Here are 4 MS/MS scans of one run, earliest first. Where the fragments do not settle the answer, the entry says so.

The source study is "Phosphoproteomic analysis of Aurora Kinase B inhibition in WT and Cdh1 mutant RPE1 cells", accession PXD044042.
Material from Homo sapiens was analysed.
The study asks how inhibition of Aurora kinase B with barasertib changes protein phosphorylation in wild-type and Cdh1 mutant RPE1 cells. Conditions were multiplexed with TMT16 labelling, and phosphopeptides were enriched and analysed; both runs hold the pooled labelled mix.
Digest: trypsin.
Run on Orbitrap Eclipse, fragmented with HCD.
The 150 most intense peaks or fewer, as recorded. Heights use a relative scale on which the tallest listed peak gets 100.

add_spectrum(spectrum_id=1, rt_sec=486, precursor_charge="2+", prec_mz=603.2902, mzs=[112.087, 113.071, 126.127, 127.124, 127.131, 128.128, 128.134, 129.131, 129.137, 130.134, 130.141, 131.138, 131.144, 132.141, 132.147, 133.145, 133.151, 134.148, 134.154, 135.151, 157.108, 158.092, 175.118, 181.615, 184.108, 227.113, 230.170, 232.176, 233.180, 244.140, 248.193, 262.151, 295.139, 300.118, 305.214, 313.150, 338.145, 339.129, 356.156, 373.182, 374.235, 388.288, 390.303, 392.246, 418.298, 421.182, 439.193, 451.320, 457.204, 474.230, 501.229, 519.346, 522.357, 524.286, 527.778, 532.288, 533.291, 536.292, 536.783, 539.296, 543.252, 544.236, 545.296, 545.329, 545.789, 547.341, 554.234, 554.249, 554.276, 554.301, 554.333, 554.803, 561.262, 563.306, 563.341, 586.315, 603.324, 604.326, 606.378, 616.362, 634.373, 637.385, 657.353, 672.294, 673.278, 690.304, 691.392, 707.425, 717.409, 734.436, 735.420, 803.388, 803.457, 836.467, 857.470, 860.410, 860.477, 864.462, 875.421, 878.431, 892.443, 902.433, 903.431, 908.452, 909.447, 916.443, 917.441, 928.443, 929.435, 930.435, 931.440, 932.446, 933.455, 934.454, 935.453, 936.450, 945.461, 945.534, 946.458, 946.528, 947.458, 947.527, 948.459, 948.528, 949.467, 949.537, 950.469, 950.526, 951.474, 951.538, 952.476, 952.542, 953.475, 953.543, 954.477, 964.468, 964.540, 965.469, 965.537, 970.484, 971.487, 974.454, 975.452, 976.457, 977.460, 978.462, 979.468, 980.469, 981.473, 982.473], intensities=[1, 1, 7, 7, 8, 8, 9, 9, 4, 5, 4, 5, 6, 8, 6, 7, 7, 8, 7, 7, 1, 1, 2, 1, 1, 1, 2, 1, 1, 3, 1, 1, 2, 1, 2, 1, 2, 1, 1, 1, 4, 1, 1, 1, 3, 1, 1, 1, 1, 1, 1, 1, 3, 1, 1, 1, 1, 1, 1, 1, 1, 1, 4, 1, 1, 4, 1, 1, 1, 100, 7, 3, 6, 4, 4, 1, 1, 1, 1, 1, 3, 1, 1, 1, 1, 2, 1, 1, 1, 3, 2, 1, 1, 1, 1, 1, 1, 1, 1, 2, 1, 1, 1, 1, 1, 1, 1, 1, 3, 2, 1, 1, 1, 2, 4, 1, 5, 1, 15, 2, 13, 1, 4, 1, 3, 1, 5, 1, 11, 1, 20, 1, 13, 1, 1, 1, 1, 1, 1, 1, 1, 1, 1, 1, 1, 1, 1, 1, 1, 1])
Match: (tmtpro)-LESTES(ph)R (prob. 0.99)
PTMs: a TMTpro tag on the N-terminus and phosphorylation on S6; Mass error: -0.2 ppm; Share of listed intensity explained: 57%; Protein's organism: Homo sapiens
Identified fragments: R-NH3 immonium at 112.09 | tag reporter at 126.13 | tag reporter at 127.12 | tag reporter at 127.13 | tag reporter at 128.13 | tag reporter at 128.13 | tag reporter at 129.13 | tag reporter at 129.14 | tag reporter at 130.13 | tag reporter at 130.14 | tag reporter at 131.14 | tag reporter at 131.14 | tag reporter at 132.14 | tag reporter at 132.15 | tag reporter at 133.15 | tag reporter at 133.15 | tag reporter at 134.15 | tag reporter at 134.15 | tag reporter at 135.15 | y1-H2O at 157.11 | y1-NH3 at 158.09 | y1 at 175.12 | y2-H3PO4 at 244.14 | intact tag at 305.21 | y3-H3PO4 at 373.18 | a1 at 390.30 | b1 at 418.30 | y4-H3PO4 at 474.23 | a2 at 519.35 | b2 at 547.34 | p-H3PO4²⁺ at 554.30 | p-H3PO4²⁺ isotope at 554.80 | y5-H3PO4 at 561.26 | a3 at 606.38 | b3-H2O at 616.36 | b3 at 634.37 | y6-H3PO4 at 690.30 | a4 at 707.43 | b4-H2O at 717.41 | b4 at 735.42 | a5 at 836.47 | b5 at 864.46

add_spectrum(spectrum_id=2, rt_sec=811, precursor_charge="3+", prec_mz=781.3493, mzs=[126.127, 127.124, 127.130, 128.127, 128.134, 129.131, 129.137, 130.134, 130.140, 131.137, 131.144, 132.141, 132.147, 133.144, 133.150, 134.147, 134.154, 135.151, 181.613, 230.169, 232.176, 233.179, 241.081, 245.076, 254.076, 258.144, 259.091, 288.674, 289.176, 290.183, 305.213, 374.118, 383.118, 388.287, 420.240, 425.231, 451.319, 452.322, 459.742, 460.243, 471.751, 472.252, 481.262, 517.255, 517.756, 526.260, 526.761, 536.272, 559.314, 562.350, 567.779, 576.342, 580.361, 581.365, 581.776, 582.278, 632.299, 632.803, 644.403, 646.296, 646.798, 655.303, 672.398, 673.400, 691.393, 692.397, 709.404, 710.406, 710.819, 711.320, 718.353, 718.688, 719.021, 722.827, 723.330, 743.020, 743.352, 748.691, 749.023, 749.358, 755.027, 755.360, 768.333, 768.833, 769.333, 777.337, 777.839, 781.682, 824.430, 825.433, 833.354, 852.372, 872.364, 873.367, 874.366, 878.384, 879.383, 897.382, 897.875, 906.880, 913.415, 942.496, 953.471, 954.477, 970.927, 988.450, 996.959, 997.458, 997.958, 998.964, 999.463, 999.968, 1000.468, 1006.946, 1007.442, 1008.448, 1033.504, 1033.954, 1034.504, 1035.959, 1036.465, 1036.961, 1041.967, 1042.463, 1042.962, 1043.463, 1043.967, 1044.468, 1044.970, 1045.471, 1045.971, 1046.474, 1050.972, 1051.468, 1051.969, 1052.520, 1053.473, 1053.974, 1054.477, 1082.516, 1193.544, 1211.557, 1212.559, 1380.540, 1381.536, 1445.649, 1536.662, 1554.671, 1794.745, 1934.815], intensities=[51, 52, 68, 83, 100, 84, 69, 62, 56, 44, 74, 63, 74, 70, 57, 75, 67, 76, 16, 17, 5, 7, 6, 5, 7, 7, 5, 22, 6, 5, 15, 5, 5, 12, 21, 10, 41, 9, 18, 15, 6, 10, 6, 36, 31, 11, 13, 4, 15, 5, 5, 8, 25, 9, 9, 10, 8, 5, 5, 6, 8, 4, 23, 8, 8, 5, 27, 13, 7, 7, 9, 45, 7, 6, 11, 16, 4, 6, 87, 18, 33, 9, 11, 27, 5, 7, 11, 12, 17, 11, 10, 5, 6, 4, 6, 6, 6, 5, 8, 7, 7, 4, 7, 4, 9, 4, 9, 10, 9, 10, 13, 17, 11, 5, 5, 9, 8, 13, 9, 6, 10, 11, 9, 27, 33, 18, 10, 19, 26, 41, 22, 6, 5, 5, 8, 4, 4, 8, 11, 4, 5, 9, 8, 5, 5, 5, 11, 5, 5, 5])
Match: (tmtpro)-DRIC(cam)S(ph)DEEEDEEK(tmtpro) (prob. 0.99)
PTMs: a TMTpro tag on the N-terminus, carbamidomethylation on C4, phosphorylation on S5 and a TMTpro tag on K13; Mass error: -0.7 ppm; Share of listed intensity explained: 64%; Protein's organism: Homo sapiens
Identified fragments: tag reporter at 126.13 | tag reporter at 127.12 | tag reporter at 127.13 | tag reporter at 128.13 | tag reporter at 128.13 | tag reporter at 129.13 | tag reporter at 129.14 | tag reporter at 130.13 | tag reporter at 130.14 | tag reporter at 131.14 | tag reporter at 131.14 | tag reporter at 132.14 | tag reporter at 132.15 | tag reporter at 133.14 | tag reporter at 133.15 | tag reporter at 134.15 | tag reporter at 134.15 | tag reporter at 135.15 | b2²⁺ at 288.67 | b2²⁺ isotope at 289.18 | intact tag at 305.21 | internal-DEE at 374.12 | b1 at 420.24 | b4²⁺ at 425.23 | y1 at 451.32 | y1 isotope at 452.32 | b5-H3PO4²⁺ at 459.74 | b5-H3PO4²⁺ isotope at 460.24 | b6-H3PO4²⁺ at 517.26 | b6-H3PO4²⁺ isotope at 517.76 | b2-NH3 at 559.31 | y2-H2O at 562.35 | b2 at 576.34 | y2 at 580.36 | y2 isotope at 581.37 | b7-H3PO4²⁺ at 581.78 | b7-H3PO4²⁺ isotope at 582.28 | b8-H3PO4²⁺ at 646.30 | b8-H3PO4²⁺ isotope at 646.80 | b3-NH3 at 672.40 | b3-NH3 isotope at 673.40 | y3-H2O at 691.39 | y3-H2O isotope at 692.40 | y3 at 709.40 | y3 isotope at 710.41 | b9-H3PO4²⁺ at 710.82 | b9-H3PO4²⁺ isotope at 711.32 | p-H3PO4³⁺ at 748.69 | b10-H3PO4²⁺ at 768.33 | y4 at 824.43 | y4 isotope at 825.43 | b12-H3PO4²⁺ at 897.38 | b12-H3PO4²⁺ isotope at 897.88 | y5 at 953.47 | y5 isotope at 954.48 | b6-H3PO4 at 1033.50 | b6-H3PO4 isotope at 1034.50 | y6 at 1082.52 | y7-H2O at 1193.54 | y7 at 1211.56 | y7 isotope at 1212.56

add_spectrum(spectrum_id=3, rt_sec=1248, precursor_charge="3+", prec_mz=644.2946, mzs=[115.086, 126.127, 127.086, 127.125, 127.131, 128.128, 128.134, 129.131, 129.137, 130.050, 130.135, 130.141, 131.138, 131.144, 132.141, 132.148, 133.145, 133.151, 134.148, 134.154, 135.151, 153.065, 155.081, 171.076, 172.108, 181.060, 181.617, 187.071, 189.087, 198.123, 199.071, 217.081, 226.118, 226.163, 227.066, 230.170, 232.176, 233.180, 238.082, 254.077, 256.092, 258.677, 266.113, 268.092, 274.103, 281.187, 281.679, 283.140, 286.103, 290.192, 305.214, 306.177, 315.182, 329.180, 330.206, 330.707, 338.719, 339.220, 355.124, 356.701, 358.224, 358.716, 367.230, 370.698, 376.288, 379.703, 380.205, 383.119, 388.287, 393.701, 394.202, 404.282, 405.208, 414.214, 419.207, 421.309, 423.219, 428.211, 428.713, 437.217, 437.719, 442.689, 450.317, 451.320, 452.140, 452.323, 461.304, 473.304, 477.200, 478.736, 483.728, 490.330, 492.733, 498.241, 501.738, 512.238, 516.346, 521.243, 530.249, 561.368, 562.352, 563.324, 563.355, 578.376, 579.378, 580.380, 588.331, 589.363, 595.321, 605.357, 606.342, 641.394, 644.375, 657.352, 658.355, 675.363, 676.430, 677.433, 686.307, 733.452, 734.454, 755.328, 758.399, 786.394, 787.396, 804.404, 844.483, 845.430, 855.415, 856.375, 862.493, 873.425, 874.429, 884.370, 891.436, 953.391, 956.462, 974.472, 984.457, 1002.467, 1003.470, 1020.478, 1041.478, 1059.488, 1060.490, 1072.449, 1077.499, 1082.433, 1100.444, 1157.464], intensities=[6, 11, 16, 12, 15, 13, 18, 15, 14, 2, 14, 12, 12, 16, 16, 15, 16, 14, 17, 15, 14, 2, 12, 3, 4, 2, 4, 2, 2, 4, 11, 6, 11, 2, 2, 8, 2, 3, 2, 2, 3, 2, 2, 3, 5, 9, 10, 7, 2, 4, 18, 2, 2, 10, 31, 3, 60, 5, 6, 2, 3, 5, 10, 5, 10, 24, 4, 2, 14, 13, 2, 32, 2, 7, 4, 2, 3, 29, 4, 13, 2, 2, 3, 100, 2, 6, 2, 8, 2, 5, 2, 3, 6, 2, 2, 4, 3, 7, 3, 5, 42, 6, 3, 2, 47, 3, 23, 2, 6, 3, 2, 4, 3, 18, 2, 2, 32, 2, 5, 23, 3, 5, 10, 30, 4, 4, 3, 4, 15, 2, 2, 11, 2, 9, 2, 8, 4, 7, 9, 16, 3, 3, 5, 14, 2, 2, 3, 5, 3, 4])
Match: (tmtpro)-VS(ph)DSES(ph)EGPQK(tmtpro) (prob. 0.65); (tmtpro)-VS(ph)DS(ph)ESEGPQK(tmtpro) (prob. 0.35)
Too few site-determining ions to place the modification firmly.
Protein's organism: Homo sapiens
Identified fragments (best match): tag reporter at 126.13 | internal-GP-CO at 127.09 | tag reporter at 127.13 | tag reporter at 127.13 | tag reporter at 128.13 | tag reporter at 128.13 | tag reporter at 129.13 | tag reporter at 129.14 | tag reporter at 130.14 | tag reporter at 130.14 | tag reporter at 131.14 | tag reporter at 131.14 | tag reporter at 132.14 | tag reporter at 132.15 | tag reporter at 133.15 | tag reporter at 133.15 | tag reporter at 134.15 | tag reporter at 134.15 | tag reporter at 135.15 | internal-GP at 155.08 | internal-EG at 187.07 | internal-SE-CO at 189.09 | internal-PQ-CO at 198.12 | internal-SE-H2O at 199.07 | internal-SE at 217.08 | internal-PQ at 226.12 | y1²⁺ at 226.16 | y2-NH3²⁺ at 281.68 | internal-GPQ at 283.14 | y2²⁺ at 290.19 | intact tag at 305.21 | y3-NH3²⁺ at 330.21 | y3-NH3²⁺ isotope at 330.71 | y3²⁺ at 338.72 | y3²⁺ isotope at 339.22 | y4-NH3²⁺ at 358.72 | y4²⁺ at 367.23 | a1 at 376.29 | b1 at 404.28 | y1 at 451.32 | y1 isotope at 452.32 | b2-H3PO4 at 473.30 | y2-H2O at 561.37 | y2-NH3 at 562.35 | y2-NH3 isotope at 563.36 | y2 at 579.38 | y2 isotope at 580.38 | b3-H3PO4 at 588.33 | b4-H3PO4 at 675.36 | y3 at 676.43 | y3 isotope at 677.43 | b3 at 686.31 | y4 at 733.45 | y4 isotope at 734.45 | b4-H2O at 755.33 | b5-H3PO4 at 804.40 | y5-H2O at 844.48 | y5 at 862.49 | b5-H2O at 884.37 | b7-H3PO4 at 1100.44 | b8-H3PO4 at 1157.46

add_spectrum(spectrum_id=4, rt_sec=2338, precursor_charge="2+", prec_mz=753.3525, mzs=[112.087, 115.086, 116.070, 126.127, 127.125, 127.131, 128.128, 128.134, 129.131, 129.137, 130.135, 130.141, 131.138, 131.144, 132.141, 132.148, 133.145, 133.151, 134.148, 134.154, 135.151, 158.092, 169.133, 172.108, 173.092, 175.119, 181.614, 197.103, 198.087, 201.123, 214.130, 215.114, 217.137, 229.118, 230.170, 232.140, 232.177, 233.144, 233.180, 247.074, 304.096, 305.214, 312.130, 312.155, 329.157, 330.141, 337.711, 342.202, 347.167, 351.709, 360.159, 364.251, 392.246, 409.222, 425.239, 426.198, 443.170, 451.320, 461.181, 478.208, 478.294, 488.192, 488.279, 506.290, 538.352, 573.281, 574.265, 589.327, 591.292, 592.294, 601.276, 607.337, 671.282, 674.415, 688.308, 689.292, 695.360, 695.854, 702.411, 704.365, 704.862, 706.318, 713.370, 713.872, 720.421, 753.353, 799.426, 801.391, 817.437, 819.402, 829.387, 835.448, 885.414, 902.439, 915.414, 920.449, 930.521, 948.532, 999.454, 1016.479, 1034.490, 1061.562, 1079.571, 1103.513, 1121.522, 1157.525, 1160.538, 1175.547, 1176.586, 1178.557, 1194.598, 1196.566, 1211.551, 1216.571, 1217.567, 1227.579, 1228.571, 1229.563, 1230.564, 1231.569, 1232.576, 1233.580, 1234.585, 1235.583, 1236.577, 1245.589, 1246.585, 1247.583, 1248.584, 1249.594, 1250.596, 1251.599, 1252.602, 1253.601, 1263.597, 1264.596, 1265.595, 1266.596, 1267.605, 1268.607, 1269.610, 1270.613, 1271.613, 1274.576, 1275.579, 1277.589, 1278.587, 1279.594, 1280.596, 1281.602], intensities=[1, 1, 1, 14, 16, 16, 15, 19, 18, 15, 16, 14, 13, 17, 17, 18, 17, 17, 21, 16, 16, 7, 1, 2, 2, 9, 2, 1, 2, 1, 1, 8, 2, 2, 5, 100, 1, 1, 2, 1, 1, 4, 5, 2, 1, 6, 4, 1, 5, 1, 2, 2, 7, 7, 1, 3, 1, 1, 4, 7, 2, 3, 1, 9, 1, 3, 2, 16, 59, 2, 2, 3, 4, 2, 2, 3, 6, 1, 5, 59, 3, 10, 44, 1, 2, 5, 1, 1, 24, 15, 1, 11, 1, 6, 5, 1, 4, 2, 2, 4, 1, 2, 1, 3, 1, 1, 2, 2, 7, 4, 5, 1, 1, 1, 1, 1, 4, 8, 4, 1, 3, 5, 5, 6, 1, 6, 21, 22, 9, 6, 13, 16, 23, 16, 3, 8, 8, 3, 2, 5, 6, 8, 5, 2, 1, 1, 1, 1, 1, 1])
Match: (tmtpro)-SNT(ph)LDIMDGR (prob. 0.99)
PTMs: a TMTpro tag on the N-terminus and phosphorylation on T3; Mass error: -0.9 ppm; Share of listed intensity explained: 65%; Protein's organism: Homo sapiens
Identified fragments: R-NH3 immonium at 112.09 | tag reporter at 126.13 | tag reporter at 127.13 | tag reporter at 127.13 | tag reporter at 128.13 | tag reporter at 128.13 | tag reporter at 129.13 | tag reporter at 129.14 | tag reporter at 130.14 | tag reporter at 130.14 | tag reporter at 131.14 | tag reporter at 131.14 | tag reporter at 132.14 | tag reporter at 132.15 | tag reporter at 133.15 | tag reporter at 133.15 | tag reporter at 134.15 | tag reporter at 134.15 | tag reporter at 135.15 | y1-NH3 at 158.09 | y1 at 175.12 | internal-LD-CO at 201.12 | y2-H2O at 214.13 | y2-NH3 at 215.11 | internal-LD at 229.12 | y2 at 232.14 | y2 isotope at 233.14 | internal-MD at 247.07 | internal-MDG at 304.10 | intact tag at 305.21 | y3-H2O at 329.16 | y3-NH3 at 330.14 | internal-LDI at 342.20 | y3 at 347.17 | internal-DIM at 360.16 | a1 at 364.25 | b1 at 392.25 | y4-NH3 at 461.18 | y4 at 478.21 | a2 at 478.29 | b2-H2O at 488.28 | b2 at 506.29 | y5-H2O at 573.28 | y5-NH3 at 574.27 | b3-H3PO4 at 589.33 | y5 at 591.29 | y5 isotope at 592.29 | y6-H2O at 688.31 | y6-NH3 at 689.29 | b4-H3PO4 at 702.41 | p-H3PO4²⁺ at 704.37 | p-H3PO4²⁺ isotope at 704.86 | y6 at 706.32 | p²⁺ at 753.35 | y7-H2O at 801.39 | b5-H3PO4 at 817.44 | y7 at 819.40 | y8-H3PO4 at 902.44 | b5 at 915.41 | b6-H3PO4 at 930.52 | y9-H3PO4 at 1016.48 | b7-H3PO4 at 1061.56 | b8-H3PO4 at 1176.59 | b8 at 1274.58 | b8 isotope at 1275.58